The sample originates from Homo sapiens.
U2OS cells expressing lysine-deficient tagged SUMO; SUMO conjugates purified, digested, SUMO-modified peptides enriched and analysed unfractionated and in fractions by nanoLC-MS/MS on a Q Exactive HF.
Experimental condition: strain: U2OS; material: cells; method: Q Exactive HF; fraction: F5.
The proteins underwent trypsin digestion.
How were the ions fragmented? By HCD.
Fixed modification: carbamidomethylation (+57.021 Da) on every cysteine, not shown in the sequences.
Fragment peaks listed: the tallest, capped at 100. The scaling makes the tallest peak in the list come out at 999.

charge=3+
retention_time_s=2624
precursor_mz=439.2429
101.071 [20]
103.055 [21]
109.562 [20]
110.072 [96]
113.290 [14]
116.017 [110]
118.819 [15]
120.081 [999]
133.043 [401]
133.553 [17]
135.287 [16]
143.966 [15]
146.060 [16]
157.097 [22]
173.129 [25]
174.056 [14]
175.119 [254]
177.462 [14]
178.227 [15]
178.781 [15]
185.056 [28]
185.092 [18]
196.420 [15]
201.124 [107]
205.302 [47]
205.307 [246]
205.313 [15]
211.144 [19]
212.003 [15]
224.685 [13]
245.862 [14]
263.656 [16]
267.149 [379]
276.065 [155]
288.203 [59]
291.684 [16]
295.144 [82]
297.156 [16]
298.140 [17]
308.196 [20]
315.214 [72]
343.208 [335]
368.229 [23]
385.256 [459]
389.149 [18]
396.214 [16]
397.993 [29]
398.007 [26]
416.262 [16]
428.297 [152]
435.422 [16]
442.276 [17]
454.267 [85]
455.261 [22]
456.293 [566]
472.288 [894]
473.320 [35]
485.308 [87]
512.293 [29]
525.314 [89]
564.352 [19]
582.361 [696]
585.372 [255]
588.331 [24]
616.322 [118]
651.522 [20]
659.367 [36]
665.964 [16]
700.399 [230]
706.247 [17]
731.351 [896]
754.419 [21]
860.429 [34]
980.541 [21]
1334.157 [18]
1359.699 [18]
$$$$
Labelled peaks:
- 133.043: Imm-C(cam)
- 157.097: int. SP-CO
- 173.129: int. IS-CO
- 175.119: y1
- 185.092: int. SP
- 201.124: int. IS
- 211.144: int. PL
- 276.065: int. CD
- 288.203: y2
- 315.214: a3
- 343.208: b3
- 368.229: y3-NH3
- 385.256: y3
- 389.149: int. ICD
- 428.297: a4
- 455.261: y4-NH3
- 456.293: b4
- 472.288: y4
- 585.372: y5
- 588.331: a5
- 616.322: b5
- 700.399: y6
- 731.351: b6
- 860.429: y7
Sequences that fit:
1. RSVICDISPLR, 0.99
Molecular formula: C55H98N18O17S
Monoisotopic mass: 1314.7078 Da
Precursor error: -0.7 ppm
Intensity explained: 58%
Protein match: Transcription factor 20 (TCF20, Q9UGU0)
Taxon: Homo sapiens
Observed mass: 1314.707 Da